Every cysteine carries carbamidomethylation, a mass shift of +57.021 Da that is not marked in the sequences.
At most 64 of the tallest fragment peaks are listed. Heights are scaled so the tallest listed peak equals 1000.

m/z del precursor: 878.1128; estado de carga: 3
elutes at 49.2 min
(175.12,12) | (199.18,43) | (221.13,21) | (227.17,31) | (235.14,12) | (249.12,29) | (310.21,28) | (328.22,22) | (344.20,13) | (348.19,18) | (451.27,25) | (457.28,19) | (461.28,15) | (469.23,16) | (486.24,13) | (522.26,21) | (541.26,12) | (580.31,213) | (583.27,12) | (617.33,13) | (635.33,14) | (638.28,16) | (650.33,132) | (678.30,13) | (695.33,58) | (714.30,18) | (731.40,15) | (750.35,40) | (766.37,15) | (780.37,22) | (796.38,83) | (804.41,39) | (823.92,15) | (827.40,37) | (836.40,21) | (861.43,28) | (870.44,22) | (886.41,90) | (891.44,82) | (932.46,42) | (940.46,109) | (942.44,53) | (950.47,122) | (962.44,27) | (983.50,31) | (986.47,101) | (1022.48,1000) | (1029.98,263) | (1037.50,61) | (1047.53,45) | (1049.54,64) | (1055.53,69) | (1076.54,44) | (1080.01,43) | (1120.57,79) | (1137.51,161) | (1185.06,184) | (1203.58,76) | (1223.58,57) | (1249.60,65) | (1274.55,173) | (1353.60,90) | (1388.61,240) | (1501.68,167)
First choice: IITFVSSIGNVINHDPETN[Deamidated]EYLR, probability 99%
PTMs: deamidation on N19
Intensity explained: 62%
Backbone bonds with an ion: 15 of 22
Precursor neutral mass: 2631.317 Da
Residues the ladder does not order: F4-V5, S7-I8, G9-V11, P16-E17, Y21-L22
Marked peaks: {"175.12": "y1", "451.27": "y3", "580.31": "y4", "695.33": "y5", "796.38": "y6", "1022.48": "y8", "1137.51": "y9", "1274.55": "y10", "1388.61": "y11", "1501.68": "y12", "886.41": "y15++", "986.47": "y17++", "1029.98": "y18++", "1203.58": "y21++", "227.17": "b2", "328.22": "b3", "678.30": "y5-NH3", "310.21": "b3-H2O", "457.28": "b4-H2O", "199.18": "a2", "221.13": "int. TF-CO", "249.12": "int. TF", "348.19": "int. TFV", "461.28": "int. ITFV"}

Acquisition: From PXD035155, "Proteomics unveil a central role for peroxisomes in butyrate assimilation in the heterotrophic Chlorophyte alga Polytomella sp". Biological source: Polytomella sp. SAG 198.80. Conditions of this sample: strain: SAG 198.80; material: cells; medium: HAP medium with acetate (1 gC/L); time: exponential growth phase. Peptides were generated by digestion with trypsin. Recorded on Q Exactive HF.